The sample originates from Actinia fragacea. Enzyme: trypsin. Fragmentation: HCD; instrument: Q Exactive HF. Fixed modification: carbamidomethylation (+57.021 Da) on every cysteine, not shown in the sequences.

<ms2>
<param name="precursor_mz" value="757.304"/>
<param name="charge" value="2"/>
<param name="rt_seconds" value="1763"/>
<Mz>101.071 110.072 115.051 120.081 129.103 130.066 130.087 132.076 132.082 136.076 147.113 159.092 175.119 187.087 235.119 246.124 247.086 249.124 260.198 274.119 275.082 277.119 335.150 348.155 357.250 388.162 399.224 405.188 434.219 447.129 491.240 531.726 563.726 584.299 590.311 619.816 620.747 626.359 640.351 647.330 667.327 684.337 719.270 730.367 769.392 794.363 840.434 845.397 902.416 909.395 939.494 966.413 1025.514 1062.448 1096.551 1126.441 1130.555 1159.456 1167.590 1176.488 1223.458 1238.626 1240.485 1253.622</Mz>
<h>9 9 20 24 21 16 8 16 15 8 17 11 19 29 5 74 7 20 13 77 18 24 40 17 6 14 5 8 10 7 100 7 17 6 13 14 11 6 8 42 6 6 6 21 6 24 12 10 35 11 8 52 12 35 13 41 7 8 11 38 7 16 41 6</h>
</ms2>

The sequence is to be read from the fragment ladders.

The neutral mass of the precursor (m/z 757.304, 2+) is 1512.593 Da.

From the C-terminus, the y series, with water plus one proton (19.018) as its origin:
y1 175.119: +156.101 = R
y2 335.150: +160.031 = C(+57.02)
y3 434.219: +99.069 = V
y4 491.240: +57.021 = G
y5 590.311: +99.071 = V
y6 647.330: +57.019 = G
y7 794.363: +147.033 = M(+15.99)
y8 909.395: +115.032 = D
y9 966.413: +57.018 = G
y10 1126.441: +160.028 = C(+57.02)
y11 1240.485: +114.044 = N
What remains between the final y ion and the whole peptide (MH+)? 273.12 = maybe C(+57.02) + L/I, or S + W; order not shown

b ions: N-terminus first, starting mass one proton (1.007):
b2 274.119: +273.112 = maybe C(+57.02) + L/I, or S + W; order not shown
b3 388.162: +114.043 = N

From these steps alone: <gap 273.112>NCGDM[Oxidation]GVGVCR.

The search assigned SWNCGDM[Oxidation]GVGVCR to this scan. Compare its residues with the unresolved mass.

The gap of 273.112 is SW, calculated 273.111.
Total: 1512.591 Da calculated, 1512.593 Da from the precursor.

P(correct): 0.99
Explained peaks:
W immonium	159.092
y1	175.119
a2	246.124
int. NC-CO	247.086
b2	274.119
int. NC	275.082
y2	335.150
b3	388.162
y3	434.219
int. NCGD	447.129
y4	491.240
y10-CH4SO^2+	531.726
y10^2+	563.726
y5	590.311
y11^2+	620.747
y6	647.330
y7-CH4SO	730.367
y7	794.363
y8-CH4SO	845.397
y9-CH4SO	902.416
y8	909.395
y9	966.413
y10-CH4SO	1062.448
y10	1126.441
y11-CH4SO	1176.488
y11-NH3	1223.458
y11	1240.485